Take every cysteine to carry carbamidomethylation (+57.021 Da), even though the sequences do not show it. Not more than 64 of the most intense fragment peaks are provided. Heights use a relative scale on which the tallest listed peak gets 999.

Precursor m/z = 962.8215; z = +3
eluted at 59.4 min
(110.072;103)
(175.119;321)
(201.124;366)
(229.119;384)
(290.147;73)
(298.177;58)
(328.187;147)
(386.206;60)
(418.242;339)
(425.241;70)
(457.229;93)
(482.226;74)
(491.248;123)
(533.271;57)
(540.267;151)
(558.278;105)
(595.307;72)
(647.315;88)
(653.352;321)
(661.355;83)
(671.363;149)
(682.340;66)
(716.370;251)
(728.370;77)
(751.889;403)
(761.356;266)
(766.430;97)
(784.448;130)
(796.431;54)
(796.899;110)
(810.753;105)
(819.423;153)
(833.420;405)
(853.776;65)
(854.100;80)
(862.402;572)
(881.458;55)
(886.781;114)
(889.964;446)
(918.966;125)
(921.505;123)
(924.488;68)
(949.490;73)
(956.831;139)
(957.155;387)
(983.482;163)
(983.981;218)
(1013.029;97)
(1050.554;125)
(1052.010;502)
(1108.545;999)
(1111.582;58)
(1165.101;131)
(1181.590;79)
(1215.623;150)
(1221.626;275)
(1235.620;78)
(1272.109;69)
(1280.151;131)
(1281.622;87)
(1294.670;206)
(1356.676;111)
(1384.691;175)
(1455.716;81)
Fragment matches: 110.072 Imm-H | 175.119 y(1) | 201.124 a(2) | 229.119 b(2) | 290.147 y(2) | 328.187 b(3) | 418.242 y(3) | 457.229 b(4) | 533.271 y(4) | 540.267 b(5)-H2O | 558.278 b(5) | 647.315 y(5) | 653.352 b(6)-H2O | 671.363 b(6) | 716.370 b(12) 2+ | 728.370 y(12) 2+ | 751.889 b(13) 2+ | 761.356 y(6) | 766.430 b(7)-H2O | 784.448 b(7) | 796.899 y(13) 2+ | 833.420 b(14) 2+ | 862.402 y(7) | 886.781 y(22) 3+ | 889.964 b(15) 2+ | 918.966 y(15) 2+ | 921.505 b(8) | 957.155 precursor-NH3 3+ | 983.482 y(16) 2+ | 983.981 y(16) 2+ iso1 | 1013.029 b(17) 2+ | 1050.554 b(9) | 1052.010 y(17) 2+ | 1108.545 y(9) | 1111.582 b(19)-H2O 2+ | 1165.101 y(19) 2+ | 1181.590 b(10) | 1215.623 y(20) 2+ | 1221.626 y(10) | 1280.151 y(21) 2+ | 1294.670 b(11) | 1356.676 b(23) 2+ | 1384.691 y(11) | 1455.716 y(12)
What it could be:
1. DLVETLLHEMIHAYLFVTNNDKDR | very strong
Calculated monoisotopic mass: 2885.4382 Da | Bond coverage: 21 of 23 | Observed mass: 2885.443 Da

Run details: Source species: Homo sapiens. Peptides were generated by digestion with trypsin. Fragmentation by HCD.